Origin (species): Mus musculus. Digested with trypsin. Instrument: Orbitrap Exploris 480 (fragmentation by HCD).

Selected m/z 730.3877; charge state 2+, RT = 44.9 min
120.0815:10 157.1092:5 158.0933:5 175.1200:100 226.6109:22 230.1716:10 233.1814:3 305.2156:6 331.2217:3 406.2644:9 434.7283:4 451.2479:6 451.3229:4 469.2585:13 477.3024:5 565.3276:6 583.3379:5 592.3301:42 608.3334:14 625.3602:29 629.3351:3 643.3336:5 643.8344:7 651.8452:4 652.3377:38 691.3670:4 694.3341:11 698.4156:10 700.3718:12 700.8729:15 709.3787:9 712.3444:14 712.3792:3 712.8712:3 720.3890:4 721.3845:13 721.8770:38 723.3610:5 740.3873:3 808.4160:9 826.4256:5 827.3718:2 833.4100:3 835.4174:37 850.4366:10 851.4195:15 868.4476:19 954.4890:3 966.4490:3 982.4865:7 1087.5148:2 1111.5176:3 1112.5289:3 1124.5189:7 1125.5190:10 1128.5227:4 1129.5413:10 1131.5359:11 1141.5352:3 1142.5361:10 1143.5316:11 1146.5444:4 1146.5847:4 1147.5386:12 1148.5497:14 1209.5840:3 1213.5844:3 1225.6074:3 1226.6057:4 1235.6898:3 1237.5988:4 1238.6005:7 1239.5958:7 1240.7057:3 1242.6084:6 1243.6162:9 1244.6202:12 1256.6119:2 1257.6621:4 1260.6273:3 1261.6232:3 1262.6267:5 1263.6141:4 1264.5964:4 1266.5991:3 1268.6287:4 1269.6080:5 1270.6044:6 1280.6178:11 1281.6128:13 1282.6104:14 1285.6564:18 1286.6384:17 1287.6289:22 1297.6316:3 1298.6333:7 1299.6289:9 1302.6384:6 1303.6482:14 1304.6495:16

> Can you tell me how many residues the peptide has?
It contains 9 residues.

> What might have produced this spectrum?
1) [TMTpro]-TADQDFFRR - firm, 99%

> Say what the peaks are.
y1 +R at 175.1200, y2 +R at 331.2217, y4 +FF at 625.3602, y5 +D at 740.3873, y6 +Q at 868.4476, y6++ at 434.7283, b1 +[TMTpro]-T at 406.2644, b2 +A at 477.3024, b3 +D at 592.3301, b4 +Q at 720.3890, b5 +D at 835.4174, b6 +F at 982.4865, b8 +FR at 1285.6564, b8++ at 643.3336, y1-H2O at 157.1092, y1-NH3 at 158.0933, y4-NH3 at 608.3334, y5-NH3 at 723.3610, y6-H2O at 850.4366, y6-NH3 at 851.4195, y7-NH3 at 966.4490, b7-NH3 at 1112.5289, b8-NH3 at 1268.6287, a6 at 954.4890, a8 at 1257.6621, p-H2O++ at 721.3845, p-NH3++ at 721.8770, int(FFR) at 451.2479, imm. F at 120.0815, tag ion at 305.2156, b8++ M+1 at 643.8344

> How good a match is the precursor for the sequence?
The calculated value is m/z 730.3843, and the resulting error is +4.7 ppm.

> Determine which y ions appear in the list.
y1, y2, y4, y5 and y6.